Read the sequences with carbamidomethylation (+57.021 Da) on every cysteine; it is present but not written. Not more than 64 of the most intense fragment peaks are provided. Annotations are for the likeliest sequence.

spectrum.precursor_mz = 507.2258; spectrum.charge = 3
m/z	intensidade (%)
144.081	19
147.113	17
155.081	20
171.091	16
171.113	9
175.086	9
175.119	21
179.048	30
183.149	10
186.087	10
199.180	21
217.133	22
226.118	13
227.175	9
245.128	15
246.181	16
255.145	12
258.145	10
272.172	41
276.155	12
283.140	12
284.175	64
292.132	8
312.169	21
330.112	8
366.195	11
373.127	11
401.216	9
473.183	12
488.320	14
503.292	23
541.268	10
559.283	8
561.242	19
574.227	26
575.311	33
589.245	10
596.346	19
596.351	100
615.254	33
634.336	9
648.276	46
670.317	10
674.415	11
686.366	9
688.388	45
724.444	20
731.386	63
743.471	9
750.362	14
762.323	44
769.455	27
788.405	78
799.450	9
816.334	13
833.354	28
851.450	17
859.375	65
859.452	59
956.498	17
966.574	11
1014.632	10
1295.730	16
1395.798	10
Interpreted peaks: 175.119 y1+ +R, 272.172 y2+ +P, 401.216 y3+ +E, 561.242 y4+ +C, 648.276 y5+ +S, 833.354 y7+ +GQ, 574.227 b6+, 255.145 y2-NH3+, 816.334 y7-NH3+
Ranked matches:
* CDIGGALGQSCEPR (prob. 0.99)
PTMs: only the fixed ones
Molecular formula: C59H98N20O23S2
Calculated monoisotopic mass: 1518.6555 Da
Mass error: +0.0 ppm
Share of listed intensity explained: 15%
Backbone bonds with an ion: 7 of 13
Protein: Laminin subunit alpha-5 (LAMA5, O15230)
Position in protein: 831-844
Protein's organism: Homo sapiens
Neutral mass: 1518.656 Da
Order not shown by the fragments: C1-A6, G8-Q9

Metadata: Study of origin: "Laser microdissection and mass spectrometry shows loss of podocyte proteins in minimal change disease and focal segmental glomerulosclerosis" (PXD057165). Biological source: Homo sapiens. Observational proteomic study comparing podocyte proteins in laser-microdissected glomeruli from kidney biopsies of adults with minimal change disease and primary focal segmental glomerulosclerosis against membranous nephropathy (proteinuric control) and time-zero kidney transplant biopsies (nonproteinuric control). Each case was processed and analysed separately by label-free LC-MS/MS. Recorded for this sample: material: kidney glomeruli (laser-microdissected, FFPE biopsy); clinical group: membranous nephropathy. Cleaved with trypsin. Measured on Q Exactive.